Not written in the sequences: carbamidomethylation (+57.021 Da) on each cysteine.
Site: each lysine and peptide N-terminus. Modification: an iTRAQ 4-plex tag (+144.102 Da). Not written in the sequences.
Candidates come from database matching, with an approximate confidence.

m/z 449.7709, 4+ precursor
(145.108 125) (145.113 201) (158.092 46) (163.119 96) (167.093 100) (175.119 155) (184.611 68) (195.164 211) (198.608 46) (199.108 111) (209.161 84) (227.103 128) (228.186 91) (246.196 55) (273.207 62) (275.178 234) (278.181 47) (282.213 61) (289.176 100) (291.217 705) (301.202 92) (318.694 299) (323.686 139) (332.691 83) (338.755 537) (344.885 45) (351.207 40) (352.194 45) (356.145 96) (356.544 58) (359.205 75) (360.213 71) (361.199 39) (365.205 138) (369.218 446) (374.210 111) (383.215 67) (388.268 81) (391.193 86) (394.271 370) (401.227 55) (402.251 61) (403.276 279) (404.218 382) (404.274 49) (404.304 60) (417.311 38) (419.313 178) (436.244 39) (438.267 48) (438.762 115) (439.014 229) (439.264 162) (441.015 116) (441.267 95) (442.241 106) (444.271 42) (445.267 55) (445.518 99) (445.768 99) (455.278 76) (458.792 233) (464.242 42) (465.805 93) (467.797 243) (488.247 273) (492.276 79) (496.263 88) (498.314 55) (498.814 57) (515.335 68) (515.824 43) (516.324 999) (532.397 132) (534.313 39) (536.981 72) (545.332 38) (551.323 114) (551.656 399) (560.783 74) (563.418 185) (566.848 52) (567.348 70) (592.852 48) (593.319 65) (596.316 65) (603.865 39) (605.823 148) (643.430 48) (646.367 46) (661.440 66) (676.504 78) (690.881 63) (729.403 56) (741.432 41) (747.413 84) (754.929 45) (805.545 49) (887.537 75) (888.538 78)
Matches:
1) KCSTPEEIKK | 0.90
PTMs: only the fixed ones
Formula: C67[13C]12H138N18[15N]4O22S
Protein match: Destrin (DSTN, P60981)
Residues: 22-31
Neutral mass: 1795.054 Da
Residues the ladder does not order: none
What each peak is: 291.22 (y1), 563.42 (y2), 282.21 (y2++), 676.50 (y3), 338.76 (y3++), 805.55 (y4), 403.28 (y4++), 467.80 (y5++), 516.32 (y6++), 566.85 (y7++), 417.31 (b1), 209.16 (b1++), 289.18 (b2++), 332.69 (b3++), 383.22 (b4++), 496.26 (b6++), 560.78 (b7++), 273.21 (y1-H2O), 394.27 (y4-H2O++), 458.79 (y5-H2O++), 646.37 (b3-H2O), 323.69 (b3-H2O++), 747.41 (b4-H2O), 374.21 (b4-H2O++), 445.27 (prec-H2O++++), 445.52 (prec-NH3++++), 356.15 (int PEE), 515.34 (int EIK), 741.43 (int PEEIK), 445.77 (prec-NH3++++ isotope), 567.35 (y7++ isotope)

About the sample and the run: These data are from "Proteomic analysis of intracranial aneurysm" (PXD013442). Sample organism: Homo sapiens. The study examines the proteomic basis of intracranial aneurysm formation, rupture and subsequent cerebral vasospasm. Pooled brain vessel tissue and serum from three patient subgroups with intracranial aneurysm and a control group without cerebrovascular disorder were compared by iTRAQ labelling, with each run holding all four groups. Protein cleavage by trypsin. Instrument = LTQ Orbitrap; fragmentation = HCD.